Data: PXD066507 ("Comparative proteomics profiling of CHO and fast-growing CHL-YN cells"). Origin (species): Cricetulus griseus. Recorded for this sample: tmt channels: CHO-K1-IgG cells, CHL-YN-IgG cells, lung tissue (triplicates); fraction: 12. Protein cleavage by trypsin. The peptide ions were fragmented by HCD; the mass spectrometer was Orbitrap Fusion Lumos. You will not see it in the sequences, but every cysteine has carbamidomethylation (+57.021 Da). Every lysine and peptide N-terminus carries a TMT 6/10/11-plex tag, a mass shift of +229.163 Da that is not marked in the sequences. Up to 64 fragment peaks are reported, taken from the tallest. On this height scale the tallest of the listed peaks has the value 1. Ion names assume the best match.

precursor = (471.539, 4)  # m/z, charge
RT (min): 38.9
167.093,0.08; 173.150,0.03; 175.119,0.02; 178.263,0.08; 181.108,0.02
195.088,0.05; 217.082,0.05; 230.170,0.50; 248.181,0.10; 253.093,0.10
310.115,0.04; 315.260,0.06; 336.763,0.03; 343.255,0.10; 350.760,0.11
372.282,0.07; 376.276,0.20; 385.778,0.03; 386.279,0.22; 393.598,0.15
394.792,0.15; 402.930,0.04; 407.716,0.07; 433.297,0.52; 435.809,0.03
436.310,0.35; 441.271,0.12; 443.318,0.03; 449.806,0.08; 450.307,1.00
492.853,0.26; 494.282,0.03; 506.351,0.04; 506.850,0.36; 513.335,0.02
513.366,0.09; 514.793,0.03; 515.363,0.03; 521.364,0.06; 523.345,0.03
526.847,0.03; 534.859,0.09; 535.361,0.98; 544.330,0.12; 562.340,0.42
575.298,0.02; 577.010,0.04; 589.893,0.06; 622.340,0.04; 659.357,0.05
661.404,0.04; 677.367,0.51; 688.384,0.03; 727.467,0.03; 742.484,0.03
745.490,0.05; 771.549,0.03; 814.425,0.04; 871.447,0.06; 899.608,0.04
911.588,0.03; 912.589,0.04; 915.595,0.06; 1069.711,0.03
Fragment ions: 376.276 is y1, 433.297 is y2, 562.340 is y3, 677.367 is y4, 814.425 is y5, 407.716 is y5++, 871.447 is y6, 343.255 is b1, 350.760 is b2++, 771.549 is b3, 386.279 is b3++, 899.608 is b4, 450.307 is b4++, 506.850 is b5++, 1069.711 is b6, 535.361 is b6++, 402.930 is b7+++, 661.404 is b8++, 441.271 is b8+++, 544.330 is y3-H2O, 659.357 is y4-H2O, 526.847 is b6-NH3++, 315.260 is a1, 167.093 is internal GH-CO, 195.088 is internal GH, 253.093 is internal HD, 310.115 is internal GHD, 230.170 is tag ion
Candidates, best first: {"LKAQLGHDEGK": "99%"}
Mods: only the fixed ones | Chemical formula: C75[13C]12H146N19[15N]3O23 | Calculated mass: 1882.1245 Da | Bonds covered: 10 of 10 | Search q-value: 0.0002 | Source protein: Histidine--tRNA ligase, cytoplasmic (Hars1, A0A8C2LIL4) | Residues: 41-51 | Organism: Cricetulus griseus | Precursor neutral mass: 1882.127 Da | Residues whose order the peaks leave open: none